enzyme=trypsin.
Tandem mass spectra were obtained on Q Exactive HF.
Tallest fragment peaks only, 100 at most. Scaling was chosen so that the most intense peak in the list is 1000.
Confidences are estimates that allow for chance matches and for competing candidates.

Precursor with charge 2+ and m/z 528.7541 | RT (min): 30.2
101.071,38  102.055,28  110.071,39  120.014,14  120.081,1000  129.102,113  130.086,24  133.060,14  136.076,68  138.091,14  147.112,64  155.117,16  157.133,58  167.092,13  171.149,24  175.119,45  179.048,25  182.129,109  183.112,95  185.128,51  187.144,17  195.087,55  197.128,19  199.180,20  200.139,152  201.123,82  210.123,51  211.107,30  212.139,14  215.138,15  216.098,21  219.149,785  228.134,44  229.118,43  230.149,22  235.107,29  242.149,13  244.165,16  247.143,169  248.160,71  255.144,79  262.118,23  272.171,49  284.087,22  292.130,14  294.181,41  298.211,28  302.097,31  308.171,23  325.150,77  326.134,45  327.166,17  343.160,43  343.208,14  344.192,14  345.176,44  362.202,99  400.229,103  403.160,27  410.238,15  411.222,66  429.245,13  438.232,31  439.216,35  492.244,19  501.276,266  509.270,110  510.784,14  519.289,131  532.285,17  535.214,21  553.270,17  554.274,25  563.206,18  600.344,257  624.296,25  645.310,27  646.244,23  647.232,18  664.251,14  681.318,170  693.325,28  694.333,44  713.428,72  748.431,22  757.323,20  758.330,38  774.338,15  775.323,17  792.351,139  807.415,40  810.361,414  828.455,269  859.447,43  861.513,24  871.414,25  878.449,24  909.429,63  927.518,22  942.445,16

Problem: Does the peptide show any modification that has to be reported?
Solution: No, none.

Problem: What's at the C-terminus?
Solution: Lysine, K.

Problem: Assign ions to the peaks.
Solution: 102.06 E immonium, 120.08 F immonium, 129.10 y(1)-18, 130.09 y(1)-17, 147.11 y(1), 201.12 internal VE-28, 211.11 internal VE-18, 216.10 internal NT, 219.15 a(2), 229.12 internal VE, 230.15 y(2)-18, 247.14 b(2), 248.16 y(2), 262.12 internal FN, 284.09 internal EGD-18, 302.10 internal EGD, 344.19 y(3)-18, 345.18 y(3)-17, 362.20 y(3), 492.24 y(4)-17, 509.27 y(4), 624.30 y(5), 681.32 y(6), 792.35 y(7)-18, 810.36 y(7), 909.43 y(8)

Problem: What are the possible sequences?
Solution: FVEGDFNTK (high)
Probable co-eluting peptide: QVDIVTGAPR [z=2] - 175.12 y(1), 228.13 b(2), 272.17 y(2), 343.16 b(3), 343.21 y(3), 400.23 y(4), 501.28 y(5), 600.34 y(6), 713.43 y(7), 828.46 y(8), 927.52 y(9)